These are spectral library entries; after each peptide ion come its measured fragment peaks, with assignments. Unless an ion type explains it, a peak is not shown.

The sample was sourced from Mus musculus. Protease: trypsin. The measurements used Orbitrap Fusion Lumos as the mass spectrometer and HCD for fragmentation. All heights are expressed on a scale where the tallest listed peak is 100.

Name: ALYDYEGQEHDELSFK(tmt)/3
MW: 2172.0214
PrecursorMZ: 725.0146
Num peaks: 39
120.081 3 imm(F)
136.076 100 imm(Y)
157.133 57 a2+
185.128 15 b2+
186.087 5 internal GQ
230.170 22 intact tag
249.098 5 internal EH-H2O
251.102 20 internal YD-CO
253.093 9 internal HD
265.118 5 internal YE-CO
267.109 4 internal EH
279.097 23 internal YD
293.113 7 internal YE
297.119 4 internal EGQ-H2O
315.130 4 internal EGQ
350.135 4 internal YEG
364.125 7 internal EHD-H2O
376.275 38 y1+
382.135 9 internal EHD
408.140 4 internal DYE
442.160 4 internal YDY
452.189 4 internal GQEH
523.344 28 y2+
552.797 11 y7++
553.299 13 y7++ 13C
610.375 53 y3+
701.352 3 y10-NH3++
709.858 8 y10++
710.360 13 y10++ 13C
765.375 4 y11-H2O++
765.876 7 y11-H2O++ 13C
834.491 8 y5-H2O+
852.501 28 y5+
904.919 6 y13-NH3++
949.518 4 y6-H2O+
967.527 42 y6+
1104.586 20 y7+
1105.589 20 y7+ 13C
1233.627 8 y8+
Chance of being right: 0.99

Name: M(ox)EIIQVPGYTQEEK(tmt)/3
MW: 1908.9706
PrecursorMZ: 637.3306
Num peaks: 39
136.076 56 imm(Y)
155.081 33 internal PG
212.103 6 internal TQ-H2O
213.087 8 b2-CH4SO+
230.113 16 internal TQ
230.170 52 intact tag
242.150 15 internal IQ
244.157 5 y2-H2O++
249.090 18 a2+
259.075 11 b2-H2O+
277.085 49 b2+
318.145 18 internal PGY
326.171 16 b3-CH4SO+
355.233 9 internal IIQ
362.174 11 a3+
372.159 5 b3-H2O+
372.708 13 y4-H2O++
376.276 100 y1+
390.169 81 b3+
419.193 8 internal PGYT
475.258 7 a4+
487.308 15 y2-H2O+
503.253 16 b4+
505.318 85 y2+
547.251 6 internal PGYTQ
616.350 15 y3-H2O+
631.312 12 b5+
634.361 88 y3+
666.383 7 b6-CH4SO+
730.379 13 b6+
744.408 9 y4-H2O+
745.394 26 y4-NH3+
762.419 35 y4+
845.453 5 y5-H2O+
863.466 31 y5+
1083.549 8 y7+
1084.555 9 y7+ 13C
1162.591 6 y8-H2O+
1163.594 8 y8-H2O+ 13C
Chance of being right: 0.99

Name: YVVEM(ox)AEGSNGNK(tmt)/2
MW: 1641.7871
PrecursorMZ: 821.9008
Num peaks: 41
136.075 29 imm(Y)
191.085 4 internal M(ox)A-CO
199.144 3 internal VV
201.087 5 internal AE
201.123 4 internal VE-CO
219.079 8 internal M(ox)A
229.118 13 internal VE
230.170 36 intact tag
235.144 67 a2+
258.109 4 internal AEG
259.074 16 internal EM(ox)-H2O
263.139 56 b2+
277.085 14 internal EM(ox)
330.111 15 internal EM(ox)A-H2O
348.122 14 internal EM(ox)A
358.142 6 internal VEM(ox)-H2O
362.207 10 b3+
376.154 14 internal VEM(ox)
376.275 27 y1+
447.189 3 internal VEM(ox)A
490.318 13 y2+
491.250 8 b4+
547.340 41 y3+
644.357 5 y4-NH3+
661.383 36 y4+
748.415 25 y5+
787.424 7 y6-H2O+
788.409 11 y6-NH3+
805.436 100 y6+
916.469 15 y7-H2O+
917.451 10 y7-NH3+
934.479 51 y7+
987.509 5 y8-H2O+
988.489 13 y8-NH3+
1005.516 64 y8+
1088.554 27 y9-CH4SO+
1152.547 7 y9+
1217.595 28 y10-CH4SO+
1263.585 4 y10-H2O+
1281.591 5 y10+
1316.667 10 y11-CH4SO+
Chance of being right: 0.99